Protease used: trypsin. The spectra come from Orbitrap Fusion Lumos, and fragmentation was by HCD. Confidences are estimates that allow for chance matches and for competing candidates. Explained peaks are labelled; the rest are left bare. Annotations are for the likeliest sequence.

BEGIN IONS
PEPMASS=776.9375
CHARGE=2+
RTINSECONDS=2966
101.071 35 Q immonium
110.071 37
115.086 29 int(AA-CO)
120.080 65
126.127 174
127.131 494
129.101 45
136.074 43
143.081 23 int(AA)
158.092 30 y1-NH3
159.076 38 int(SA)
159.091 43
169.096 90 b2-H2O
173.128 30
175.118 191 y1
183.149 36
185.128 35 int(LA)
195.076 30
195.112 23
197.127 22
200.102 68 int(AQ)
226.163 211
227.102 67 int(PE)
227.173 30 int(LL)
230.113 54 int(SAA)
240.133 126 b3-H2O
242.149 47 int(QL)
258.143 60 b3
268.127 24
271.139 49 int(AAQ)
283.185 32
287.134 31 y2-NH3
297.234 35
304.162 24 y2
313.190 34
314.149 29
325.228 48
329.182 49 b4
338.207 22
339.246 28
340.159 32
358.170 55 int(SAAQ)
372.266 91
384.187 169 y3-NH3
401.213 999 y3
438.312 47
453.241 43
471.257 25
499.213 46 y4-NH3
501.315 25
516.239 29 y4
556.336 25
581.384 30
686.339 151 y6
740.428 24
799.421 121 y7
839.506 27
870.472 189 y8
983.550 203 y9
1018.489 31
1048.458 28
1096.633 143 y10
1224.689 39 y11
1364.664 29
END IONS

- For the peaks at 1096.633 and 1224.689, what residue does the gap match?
  Gap: 128.056 | Match: glutamine (Q) | Residue mass: 128.059

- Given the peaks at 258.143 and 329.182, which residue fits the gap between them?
  The interval measures 71.039 and matches alanine (A), residue mass 71.037.

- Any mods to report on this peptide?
  No modifications to list.

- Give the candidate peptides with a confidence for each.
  {"VSAAQLLALGIDPER": 0.99}

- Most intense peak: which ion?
  The m/z 401.213 peak is y3, meaning the last 3 residues (PER), charge 1+.